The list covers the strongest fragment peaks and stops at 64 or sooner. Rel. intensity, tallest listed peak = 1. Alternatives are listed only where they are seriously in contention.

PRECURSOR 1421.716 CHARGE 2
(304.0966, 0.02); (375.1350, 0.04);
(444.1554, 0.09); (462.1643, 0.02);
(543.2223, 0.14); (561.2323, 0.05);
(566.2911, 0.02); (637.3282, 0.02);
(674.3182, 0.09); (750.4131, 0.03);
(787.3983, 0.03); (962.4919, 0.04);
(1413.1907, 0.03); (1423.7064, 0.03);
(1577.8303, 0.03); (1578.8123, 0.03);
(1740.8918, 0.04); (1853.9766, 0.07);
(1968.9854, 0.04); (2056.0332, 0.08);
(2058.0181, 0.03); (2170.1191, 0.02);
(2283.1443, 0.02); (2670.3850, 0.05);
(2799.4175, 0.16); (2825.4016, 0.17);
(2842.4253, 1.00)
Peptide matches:
1) (+43.01)-EMASVLISDLYGSTLTRPDIASGFQK (confidence 0.90)
Monoisotopic mass: 2841.4219 Da; Protein: Programmed cell death protein 4 (NEMVEDRAFT_v1g233387, A7SMV1); Order not shown by the fragments: G12-R17, P18-D19, S22-K26
Assignments:
304.0966  b2
375.1350  b3
444.1554  b4-H2O
462.1643  b4
543.2223  b5-H2O
561.2323  b5
566.2911  y5
637.3282  y6
674.3182  b6
750.4131  y7
787.3983  b7
962.4919  y9
1413.1907  prec-NH3++
1577.8303  y15
1740.8918  y16
1853.9766  y17
1968.9854  y18
2056.0332  y19
2670.3850  y25
2842.4253  prec

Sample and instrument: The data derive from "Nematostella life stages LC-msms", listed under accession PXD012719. The analysed material came from Nematostella vectensis. Enzymatic digestion was performed using trypsin. Acquired on Q Exactive. Peaks come from MaxQuant's processed lists, in which most multiply charged fragments are given as 1+.